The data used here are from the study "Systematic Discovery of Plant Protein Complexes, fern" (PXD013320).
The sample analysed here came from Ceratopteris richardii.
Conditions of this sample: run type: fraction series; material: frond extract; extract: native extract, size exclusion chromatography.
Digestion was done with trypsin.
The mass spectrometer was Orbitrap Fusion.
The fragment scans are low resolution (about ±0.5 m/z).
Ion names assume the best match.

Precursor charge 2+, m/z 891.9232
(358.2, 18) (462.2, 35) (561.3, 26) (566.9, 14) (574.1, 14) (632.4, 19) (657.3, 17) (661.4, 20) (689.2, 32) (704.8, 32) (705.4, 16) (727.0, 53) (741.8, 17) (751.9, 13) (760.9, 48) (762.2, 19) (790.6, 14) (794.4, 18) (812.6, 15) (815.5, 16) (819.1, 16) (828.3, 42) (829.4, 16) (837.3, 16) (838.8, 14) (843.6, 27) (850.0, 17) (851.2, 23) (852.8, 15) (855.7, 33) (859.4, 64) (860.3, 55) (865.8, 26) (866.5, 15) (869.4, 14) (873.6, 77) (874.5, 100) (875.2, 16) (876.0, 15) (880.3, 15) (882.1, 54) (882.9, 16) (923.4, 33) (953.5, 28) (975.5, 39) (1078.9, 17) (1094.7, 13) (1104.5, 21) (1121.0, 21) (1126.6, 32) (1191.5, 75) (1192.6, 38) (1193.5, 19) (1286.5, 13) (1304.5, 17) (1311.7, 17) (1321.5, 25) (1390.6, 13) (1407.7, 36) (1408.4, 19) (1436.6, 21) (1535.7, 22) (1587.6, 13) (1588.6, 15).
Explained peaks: 462.2 (y4), 561.3 (y5 +V), 632.4 (y6 +A), 689.2 (y7 +G), 975.5 (y10 +DGN), 1104.5 (y11 +E), 1191.5 (y12 +S), 1407.7 (y14 +SE), 704.8 (y14 2+), 760.9 (y15 2+ +L), 923.4 (b8), 1321.5 (b13), 1436.6 (b14 +D), 1535.7 (b15 +V), 1390.6 (y14-NH3), 358.2 (b3-H2O), 574.1 (b5-H2O), 661.4 (b6-H2O), 1304.5 (b13-NH3), 882.9 (precursor-H2O 2+), 1192.6 (y12 isotope)
Top candidate: YVLSESEDGNGAVDVTK
Conf.: 99%
Mods: none
Theoretical neutral mass: 1781.8319 Da
Precursor error: -0.1 ppm
Explained intensity: 36%
Bond coverage: 12 of 16
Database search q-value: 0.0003
Protein: Tyrosinase copper-binding domain-containing protein (KP509_03G064700, A0A8T2V8E3)
Protein positions: 34-50
Organism: Ceratopteris richardii